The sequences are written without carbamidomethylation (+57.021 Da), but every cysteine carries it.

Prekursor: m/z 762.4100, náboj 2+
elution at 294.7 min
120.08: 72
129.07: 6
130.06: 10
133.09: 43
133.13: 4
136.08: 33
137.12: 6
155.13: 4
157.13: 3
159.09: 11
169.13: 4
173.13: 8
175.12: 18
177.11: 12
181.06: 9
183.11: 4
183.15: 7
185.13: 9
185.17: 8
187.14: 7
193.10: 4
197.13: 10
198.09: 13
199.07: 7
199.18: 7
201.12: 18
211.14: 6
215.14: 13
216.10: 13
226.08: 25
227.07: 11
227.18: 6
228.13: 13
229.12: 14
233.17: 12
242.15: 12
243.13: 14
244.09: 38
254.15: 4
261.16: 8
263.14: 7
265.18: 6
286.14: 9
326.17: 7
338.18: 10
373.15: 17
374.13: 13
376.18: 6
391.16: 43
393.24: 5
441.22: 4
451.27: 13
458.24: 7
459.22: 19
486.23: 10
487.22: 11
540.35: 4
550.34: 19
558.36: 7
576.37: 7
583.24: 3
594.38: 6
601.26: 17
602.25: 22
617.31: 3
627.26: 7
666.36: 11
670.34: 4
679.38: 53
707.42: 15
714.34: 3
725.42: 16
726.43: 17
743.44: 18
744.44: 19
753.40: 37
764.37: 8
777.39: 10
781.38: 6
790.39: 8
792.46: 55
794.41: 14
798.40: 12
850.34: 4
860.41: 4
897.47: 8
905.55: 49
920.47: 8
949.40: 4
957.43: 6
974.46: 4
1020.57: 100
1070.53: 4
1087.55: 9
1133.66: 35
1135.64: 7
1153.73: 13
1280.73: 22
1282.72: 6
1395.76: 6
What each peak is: imm F 120.08 | imm Y 136.08 | y1 175.12 | int(LI-CO) 199.18 | int(ID-CO) 201.12 | int(IE-CO) 215.14 | a2 216.10 | b2-H2O 226.08 | b2-NH3 227.07 | int(LI) 227.18 | int(ID) 229.12 | int(FI-CO) 233.17 | int(IE) 243.13 | b2 244.09 | int(FI) 261.16 | y2 338.18 | b3-H2O 373.15 | b3-NH3 374.13 | int(DFI) 376.18 | b3 391.16 | y3 451.27 | b4-H2O 486.23 | b4-NH3 487.22 | y4 550.34 | b5-H2O 601.26 | b5-NH3 602.25 | y5 679.38 | parent-H2O++ 753.40 | y6 792.46 | y7 905.55 | y8 1020.57 | y9 1133.66 | y10 1280.73 | y11 1395.76
Candidates:
* QDFIDLIEVIYR | secure, 99%
Modified residues: none
Elemental formula: C71H110N16O21
Precursor mass error: +1.5 ppm
Cleavages seen: 11 of 11
Protein match: Thioredoxin-like protein 4B (TXNL4B, Q9NX01)
Precursor neutral mass: 1522.805 Da
Residues whose order the peaks leave open: none

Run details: The material is from Homo sapiens. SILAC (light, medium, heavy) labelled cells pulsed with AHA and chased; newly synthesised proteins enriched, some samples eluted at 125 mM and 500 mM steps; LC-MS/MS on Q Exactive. The proteins had been digested by trypsin. The peptide ions were fragmented by HCD.